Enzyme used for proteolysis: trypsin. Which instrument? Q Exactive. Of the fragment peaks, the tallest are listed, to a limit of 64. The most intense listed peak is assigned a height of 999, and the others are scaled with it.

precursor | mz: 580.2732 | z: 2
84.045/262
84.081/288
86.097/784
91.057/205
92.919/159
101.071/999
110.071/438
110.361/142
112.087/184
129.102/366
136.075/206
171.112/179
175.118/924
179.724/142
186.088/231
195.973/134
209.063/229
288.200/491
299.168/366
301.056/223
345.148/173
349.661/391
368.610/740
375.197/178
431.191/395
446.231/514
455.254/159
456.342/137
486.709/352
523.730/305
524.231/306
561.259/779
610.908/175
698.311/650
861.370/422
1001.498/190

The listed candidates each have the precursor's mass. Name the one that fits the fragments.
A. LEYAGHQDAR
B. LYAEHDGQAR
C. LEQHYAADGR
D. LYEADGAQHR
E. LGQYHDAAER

The answer is E.

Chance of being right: 0.99
What each peak is: {"E-H2O immonium": 84.045, "L/I immonium": 86.097, "Q immonium": 101.071, "H immonium": 110.071, "R-NH3 immonium": 112.087, "Y immonium": 136.075, "b2+": 171.112, "y1+": 175.118, "b3+": 299.168, "y6++": 349.661, "y3+": 375.197, "y7++": 431.191, "y4+": 446.231, "y8-NH3++": 486.709, "y9++": 523.730, "y9++ 13C": 524.231, "y5+": 561.259, "y6+": 698.311, "y7+": 861.370}